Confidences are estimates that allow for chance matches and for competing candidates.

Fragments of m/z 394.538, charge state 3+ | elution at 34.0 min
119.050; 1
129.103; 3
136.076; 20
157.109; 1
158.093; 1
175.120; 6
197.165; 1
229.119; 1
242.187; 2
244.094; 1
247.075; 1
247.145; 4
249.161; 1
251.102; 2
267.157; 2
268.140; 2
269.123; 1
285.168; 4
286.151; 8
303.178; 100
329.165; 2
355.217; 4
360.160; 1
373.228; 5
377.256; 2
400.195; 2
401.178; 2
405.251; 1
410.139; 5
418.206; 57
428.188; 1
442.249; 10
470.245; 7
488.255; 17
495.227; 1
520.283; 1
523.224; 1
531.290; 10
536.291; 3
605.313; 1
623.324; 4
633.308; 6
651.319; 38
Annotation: 175.120 y1 +R, 303.178 y2 +Q, 418.206 y3 +D, 531.290 y4 +I, 242.187 b2 +KL, 373.228 b3 +M, 488.255 b4 +D, 651.319 b5 +Y, 157.109 y1-H2O, 158.093 y1-NH3, 285.168 y2-H2O, 286.151 y2-NH3, 400.195 y3-H2O, 401.178 y3-NH3, 355.217 b3-H2O, 470.245 b4-H2O, 633.308 b5-H2O, 623.324 a5, 229.119 internal ID, 244.094 internal DQ, 247.075 internal MD, 360.160 internal LMD, 410.139 internal MDY, 523.224 internal LMDY, 136.076 immonium Y
Suggested sequence: KLMDYIDQR
ID confidence: 99%
Other contenders: none in contention
Modifications: none
Cleavages seen: 7 of 8
Source protein: ATPase PAAT (PAAT, Q9H8K7)
Protein positions: 392-400
Observed mass: 1180.592 Da
Stretches of unproven order: K1-L2

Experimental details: Organism of origin: Homo sapiens. Digestion enzyme: trypsin. Fragmented by HCD.